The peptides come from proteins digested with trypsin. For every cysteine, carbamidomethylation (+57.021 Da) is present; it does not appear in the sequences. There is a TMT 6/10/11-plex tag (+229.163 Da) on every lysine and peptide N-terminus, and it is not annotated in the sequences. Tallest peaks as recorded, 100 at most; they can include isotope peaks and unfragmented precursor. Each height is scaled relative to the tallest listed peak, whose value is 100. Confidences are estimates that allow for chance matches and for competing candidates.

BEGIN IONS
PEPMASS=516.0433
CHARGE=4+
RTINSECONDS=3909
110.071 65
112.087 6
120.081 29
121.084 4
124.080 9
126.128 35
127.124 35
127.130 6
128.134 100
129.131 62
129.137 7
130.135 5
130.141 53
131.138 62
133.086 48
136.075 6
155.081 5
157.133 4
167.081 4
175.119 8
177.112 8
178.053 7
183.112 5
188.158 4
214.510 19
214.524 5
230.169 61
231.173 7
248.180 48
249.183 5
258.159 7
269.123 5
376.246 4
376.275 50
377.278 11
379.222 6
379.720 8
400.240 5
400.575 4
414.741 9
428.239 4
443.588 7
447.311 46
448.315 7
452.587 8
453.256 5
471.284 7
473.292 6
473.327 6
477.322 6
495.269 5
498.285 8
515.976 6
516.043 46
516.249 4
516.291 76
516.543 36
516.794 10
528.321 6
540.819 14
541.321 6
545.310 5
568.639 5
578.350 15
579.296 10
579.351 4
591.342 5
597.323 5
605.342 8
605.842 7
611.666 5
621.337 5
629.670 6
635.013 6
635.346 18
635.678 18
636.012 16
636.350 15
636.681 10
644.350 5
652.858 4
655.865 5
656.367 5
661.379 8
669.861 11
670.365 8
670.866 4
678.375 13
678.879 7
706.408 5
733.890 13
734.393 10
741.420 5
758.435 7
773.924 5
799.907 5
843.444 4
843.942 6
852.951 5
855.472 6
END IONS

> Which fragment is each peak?
376.275 -> y1 +K | 447.311 -> y2 +A | 578.350 -> y3 +M | 706.408 -> y4 +Q | 652.858 -> y9++ | 773.924 -> y11++ +LE | 258.159 -> b2++ +ER | 379.222 -> b4++ +LE | 414.741 -> b5++ +A | 471.284 -> b6++ +L | 678.375 -> b9++ +REE | 452.587 -> b9+++ | 495.269 -> b10+++ +Q | 843.444 -> b12++ +MA | 644.350 -> y9-NH3++ | 498.285 -> b2-NH3 | 540.819 -> b7-NH3++ | 605.342 -> b8-NH3++ | 669.861 -> b9-NH3++ | 733.890 -> b10-NH3++ | 516.043 -> p++++ | 112.087 -> imm. R-NH3 | 230.169 -> whole tag | 126.128 -> reporter | 127.124 -> reporter | 127.130 -> reporter | 128.134 -> reporter | 129.131 -> reporter | 129.137 -> reporter | 130.135 -> reporter | 130.141 -> reporter | 131.138 -> reporter | 231.173 -> whole tag isotope | 377.278 -> y1 isotope | 448.315 -> y2 isotope | 516.291 -> p++++ isotope | 516.543 -> p++++ 2nd isotope | 516.794 -> p++++ 3rd isotope | 541.321 -> b7-NH3++ isotope | 579.351 -> y3 isotope | 605.842 -> b8-NH3++ isotope | 670.365 -> b9-NH3++ isotope | 670.866 -> b9-NH3++ 2nd isotope | 678.879 -> b9++ isotope | 734.393 -> b10-NH3++ isotope | 843.942 -> b12++ isotope

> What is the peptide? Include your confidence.
ERLEALREEQMAK (0.99)

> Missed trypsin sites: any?
2 altogether: after R2 and R7.

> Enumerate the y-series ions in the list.
y1, y2, y3, y4, y9 and y11.

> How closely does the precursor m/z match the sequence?
Error in ppm: -0.6 (calculated m/z 516.0436).

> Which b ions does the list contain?
b2, b4, b5, b6, b9, b10 and b12.